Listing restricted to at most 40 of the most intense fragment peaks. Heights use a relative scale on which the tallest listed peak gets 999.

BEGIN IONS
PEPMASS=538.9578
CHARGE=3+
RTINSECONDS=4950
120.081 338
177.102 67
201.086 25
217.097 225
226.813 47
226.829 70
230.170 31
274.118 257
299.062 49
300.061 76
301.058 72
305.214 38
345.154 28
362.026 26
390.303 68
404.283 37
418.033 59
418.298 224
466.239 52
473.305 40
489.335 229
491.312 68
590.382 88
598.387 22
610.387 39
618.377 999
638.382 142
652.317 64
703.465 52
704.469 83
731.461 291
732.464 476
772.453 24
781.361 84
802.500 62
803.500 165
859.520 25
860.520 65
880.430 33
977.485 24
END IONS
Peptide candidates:
- [TMTpro]-VSFPVEWGAYR - confident, 99%
Theoretical neutral mass: 1613.8527 Da
Observed mass: 1613.852 Da
Order not fixed by the main ion series: G8-R11
Labelled peaks: 120.081: immonium F, 638.382: b3, 781.361: y6, 491.312: b2, 652.317: y5, 466.239: y4, 473.305: b2-H2O, 610.387: a3, 305.214: tag ion, 404.283: b1, 880.430: y7, 977.485: y8

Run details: The proteins had been digested by trypsin. Recorded on Orbitrap Fusion Lumos.